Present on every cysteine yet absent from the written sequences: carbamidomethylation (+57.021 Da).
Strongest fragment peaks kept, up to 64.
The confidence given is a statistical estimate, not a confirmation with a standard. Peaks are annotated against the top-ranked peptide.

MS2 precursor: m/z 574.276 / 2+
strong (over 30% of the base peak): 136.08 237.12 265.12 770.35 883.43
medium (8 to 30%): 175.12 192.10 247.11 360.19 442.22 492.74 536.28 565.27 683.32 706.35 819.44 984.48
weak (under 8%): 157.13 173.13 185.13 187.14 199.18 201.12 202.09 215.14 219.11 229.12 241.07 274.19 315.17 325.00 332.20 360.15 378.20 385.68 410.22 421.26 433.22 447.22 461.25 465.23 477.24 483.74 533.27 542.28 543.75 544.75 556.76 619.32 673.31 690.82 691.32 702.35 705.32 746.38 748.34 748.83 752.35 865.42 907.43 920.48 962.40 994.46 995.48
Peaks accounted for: 175.12 y1 +R | 274.19 y2 +V | 421.26 y3 +F | 536.28 y4 +D | 683.32 y5 +M(ox) | 770.35 y6 +S | 385.68 y6++ | 883.43 y7 +I | 442.22 y7++ | 984.48 y8 +T | 492.74 y8++ | 265.12 b2 +YT | 378.20 b3 +I | 465.23 b4 +S | 619.32 y5-CH4SO | 706.35 y6-CH4SO | 752.35 y6-H2O | 819.44 y7-CH4SO | 865.42 y7-H2O | 410.22 y7-CH4SO++ | 433.22 y7-H2O++ | 920.48 y8-CH4SO | 483.74 y8-H2O++ | 247.11 b2-H2O | 360.19 b3-H2O | 447.22 b4-H2O | 237.12 a2 | 542.28 p-CH4SO++ | 565.27 p-H2O++ | 173.13 int IS-CO | 187.14 int TI-CO | 201.12 int IS | 215.14 int TI | 136.08 Y immonium
Proposed sequence: YTISM(ox)DFVR
Reliability: 99%
PTMs: oxidation on M5; Molecular formula: C51H78N12O16S; Share of listed intensity explained: 87%; Observed mass: 1146.537 Da; Stretches of unproven order: none

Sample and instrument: Sampled organism(s): Homo sapiens. Protease: trypsin. Peptide fragmentation: HCD.